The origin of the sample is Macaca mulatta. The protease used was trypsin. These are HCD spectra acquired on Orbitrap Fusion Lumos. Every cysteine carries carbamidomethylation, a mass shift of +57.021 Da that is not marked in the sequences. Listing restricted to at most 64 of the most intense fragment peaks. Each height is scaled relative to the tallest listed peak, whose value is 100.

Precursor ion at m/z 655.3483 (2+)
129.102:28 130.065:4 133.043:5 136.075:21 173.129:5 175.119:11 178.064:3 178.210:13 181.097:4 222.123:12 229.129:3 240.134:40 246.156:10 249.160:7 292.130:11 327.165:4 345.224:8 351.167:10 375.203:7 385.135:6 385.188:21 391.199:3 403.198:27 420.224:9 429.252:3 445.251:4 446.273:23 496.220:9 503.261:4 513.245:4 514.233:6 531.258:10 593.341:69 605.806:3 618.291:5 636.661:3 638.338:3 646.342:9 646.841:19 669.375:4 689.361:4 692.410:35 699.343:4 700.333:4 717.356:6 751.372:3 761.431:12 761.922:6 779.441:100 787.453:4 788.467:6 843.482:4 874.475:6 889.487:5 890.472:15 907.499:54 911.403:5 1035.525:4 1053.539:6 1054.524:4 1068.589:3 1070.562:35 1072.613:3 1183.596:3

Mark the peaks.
[(175.12, "y_1"), (246.16, "y_2"), (345.22, "y_3"), (446.27, "y_4"), (593.34, "y_5"), (692.41, "y_6"), (779.44, "y_7"), (907.50, "y_8"), (1070.56, "y_9"), (240.13, "b_2"), (403.20, "b_3"), (531.26, "b_4"), (618.29, "b_5"), (717.36, "b_6"), (229.13, "y_2-NH3"), (761.43, "y_7-H2O"), (889.49, "y_8-H2O"), (890.47, "y_8-NH3"), (445.25, "y_8-H2O²⁺"), (1053.54, "y_9-NH3"), (222.12, "b_2-H2O"), (385.19, "b_3-H2O"), (513.25, "b_4-H2O"), (514.23, "b_4-NH3"), (699.34, "b_6-H2O"), (700.33, "b_6-NH3"), (375.20, "a_3"), (503.26, "a_4"), (689.36, "a_6"), (646.34, "precursor-H2O²⁺"), (646.84, "precursor-NH3²⁺"), (292.13, "YQ internal"), (420.22, "KYQ internal"), (136.08, "Imm-Y")]

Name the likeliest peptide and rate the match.
[-17.0265]-QKYQSVFTVAR [0.99]

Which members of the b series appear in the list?
b2, b3, b4, b5 and b6.

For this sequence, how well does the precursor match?
The calculated m/z equals 655.3486; accordingly, the error equals -0.4 ppm.